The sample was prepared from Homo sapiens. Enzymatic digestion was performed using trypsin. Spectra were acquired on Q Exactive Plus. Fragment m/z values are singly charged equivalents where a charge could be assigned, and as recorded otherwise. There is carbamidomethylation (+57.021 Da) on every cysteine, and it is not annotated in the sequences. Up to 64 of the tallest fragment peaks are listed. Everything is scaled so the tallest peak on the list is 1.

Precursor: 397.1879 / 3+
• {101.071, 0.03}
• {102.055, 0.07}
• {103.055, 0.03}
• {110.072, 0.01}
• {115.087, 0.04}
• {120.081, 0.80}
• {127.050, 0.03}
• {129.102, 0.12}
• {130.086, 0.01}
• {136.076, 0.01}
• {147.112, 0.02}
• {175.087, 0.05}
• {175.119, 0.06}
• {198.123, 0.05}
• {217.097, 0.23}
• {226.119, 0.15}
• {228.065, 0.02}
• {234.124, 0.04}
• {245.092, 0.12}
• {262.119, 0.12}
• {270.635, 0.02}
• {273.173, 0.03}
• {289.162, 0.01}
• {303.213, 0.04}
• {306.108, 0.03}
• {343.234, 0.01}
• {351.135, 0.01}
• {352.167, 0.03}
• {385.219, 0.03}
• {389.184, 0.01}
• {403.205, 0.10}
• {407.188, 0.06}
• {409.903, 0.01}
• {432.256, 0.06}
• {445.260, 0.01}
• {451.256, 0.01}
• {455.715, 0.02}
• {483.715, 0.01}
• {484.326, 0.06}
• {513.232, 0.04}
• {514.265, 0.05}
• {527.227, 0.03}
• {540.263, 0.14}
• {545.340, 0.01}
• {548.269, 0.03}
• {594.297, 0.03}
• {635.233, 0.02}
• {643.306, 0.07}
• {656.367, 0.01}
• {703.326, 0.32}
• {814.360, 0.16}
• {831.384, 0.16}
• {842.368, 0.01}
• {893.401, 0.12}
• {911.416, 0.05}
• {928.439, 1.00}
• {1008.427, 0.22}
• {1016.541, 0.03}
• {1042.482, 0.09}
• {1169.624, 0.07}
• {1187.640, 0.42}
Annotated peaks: 928.44: y7; 120.08: immonium F; 703.33: y5; 831.38: y6; 814.36: y6-NH3; 226.12: internal-PQ; 540.26: y4; 262.12: b2; 245.09: b2-NH3; 403.21: y3; 1042.48: y8; 175.12: y1; 911.42: y7-NH3; 198.12: internal-PQ-CO; 234.12: a2; 513.23: y8-NH3 2+; 101.07: immonium Q; 352.17: y5 2+; 270.64: y4 2+; 389.18: internal-PQY; 110.07: immonium H; 136.08: immonium Y; 289.16: y2
Potential peptides:
1. FNPQYHNNR - confident
Modified residues: none
Elemental formula: C52H72N18O15
Cleavages seen: 8 of 8
Precursor neutral mass: 1188.542 Da